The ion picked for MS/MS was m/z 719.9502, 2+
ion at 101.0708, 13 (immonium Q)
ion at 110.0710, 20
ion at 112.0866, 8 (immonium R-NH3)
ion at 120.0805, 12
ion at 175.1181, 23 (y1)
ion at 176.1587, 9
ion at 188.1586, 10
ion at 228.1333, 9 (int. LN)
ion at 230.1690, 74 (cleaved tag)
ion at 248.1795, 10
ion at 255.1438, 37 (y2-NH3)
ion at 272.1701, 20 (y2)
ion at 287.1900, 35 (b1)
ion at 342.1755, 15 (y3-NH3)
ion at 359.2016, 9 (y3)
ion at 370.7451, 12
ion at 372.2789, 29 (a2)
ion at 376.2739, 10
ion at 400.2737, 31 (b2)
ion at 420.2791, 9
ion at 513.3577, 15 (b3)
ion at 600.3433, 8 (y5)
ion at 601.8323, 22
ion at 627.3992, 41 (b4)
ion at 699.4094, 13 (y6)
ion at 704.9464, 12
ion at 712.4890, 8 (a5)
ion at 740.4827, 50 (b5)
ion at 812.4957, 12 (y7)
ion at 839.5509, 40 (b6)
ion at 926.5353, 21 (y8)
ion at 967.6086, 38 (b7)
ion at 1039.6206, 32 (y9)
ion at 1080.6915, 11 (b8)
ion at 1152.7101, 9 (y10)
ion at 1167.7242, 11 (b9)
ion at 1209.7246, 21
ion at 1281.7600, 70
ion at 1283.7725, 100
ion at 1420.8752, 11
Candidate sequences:
  [TMT6plex]-GILNLVQISPR, 99%
Molecular formula: C62[13C]4H116N17[15N]O17
Theoretical neutral mass: 1437.8870 Da
Precursor error: -0.8 ppm
Share of listed intensity explained: 65%
Cleavages seen: 10 of 10
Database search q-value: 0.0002
Source protein: Vitellogenin (NEMVEDRAFT_v1g205229, A7S177)
Residues: 206-216
Taxon: Nematostella vectensis
Neutral mass: 1437.886 Da
Order taken from the database: none

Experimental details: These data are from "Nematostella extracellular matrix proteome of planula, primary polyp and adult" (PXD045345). Material from Nematostella vectensis was analysed. Sample details: material: decellularized mesoglea (extracellular matrix). Proteins were cut into peptides with trypsin. Which instrument? Q Exactive.